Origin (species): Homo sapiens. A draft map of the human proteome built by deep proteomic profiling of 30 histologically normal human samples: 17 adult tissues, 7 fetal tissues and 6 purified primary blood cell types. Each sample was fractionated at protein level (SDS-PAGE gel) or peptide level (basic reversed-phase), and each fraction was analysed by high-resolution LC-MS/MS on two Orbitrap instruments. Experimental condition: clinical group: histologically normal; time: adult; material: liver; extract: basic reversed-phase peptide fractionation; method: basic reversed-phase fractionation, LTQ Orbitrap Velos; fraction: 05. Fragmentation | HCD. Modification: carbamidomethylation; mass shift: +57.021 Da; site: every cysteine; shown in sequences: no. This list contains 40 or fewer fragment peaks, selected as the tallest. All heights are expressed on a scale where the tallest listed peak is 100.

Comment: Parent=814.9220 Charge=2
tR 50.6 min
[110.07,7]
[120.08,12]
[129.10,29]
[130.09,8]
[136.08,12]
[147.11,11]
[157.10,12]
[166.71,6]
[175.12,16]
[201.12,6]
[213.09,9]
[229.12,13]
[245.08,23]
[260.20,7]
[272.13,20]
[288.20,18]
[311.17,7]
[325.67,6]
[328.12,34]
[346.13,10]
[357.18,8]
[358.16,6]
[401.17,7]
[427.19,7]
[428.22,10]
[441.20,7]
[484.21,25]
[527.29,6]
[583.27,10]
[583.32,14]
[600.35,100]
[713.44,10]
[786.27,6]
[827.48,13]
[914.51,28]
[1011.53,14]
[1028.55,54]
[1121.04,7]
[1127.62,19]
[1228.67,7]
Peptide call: [+43.0058]-IDETVNSNIPTNLR (firm, 99%)
PTMs: carbamylation on the N-terminus
Formula: C67H113N21O26
Theoretical neutral mass: 1627.8166 Da
Bonds covered: 11 of 13
Protein: Fibrinogen beta chain (FGB, P02675)
Protein's organism: Homo sapiens
Order not shown by the fragments: P10-N12
Matched peaks:
175.12: y1+
288.20: y2+
600.35: y5+
713.44: y6+
827.48: y7+
914.51: y8+
1028.55: y9+
1127.62: y10+
1228.67: y11+
157.10: b1+
272.13: b2+
401.17: b3+
583.32: y5-NH3+
1011.53: y9-NH3+
484.21: b4-H2O+
583.27: b5-H2O+
129.10: a1+
201.12: TV internal
245.08: DE internal
328.12: DET-H2O internal
346.13: DET internal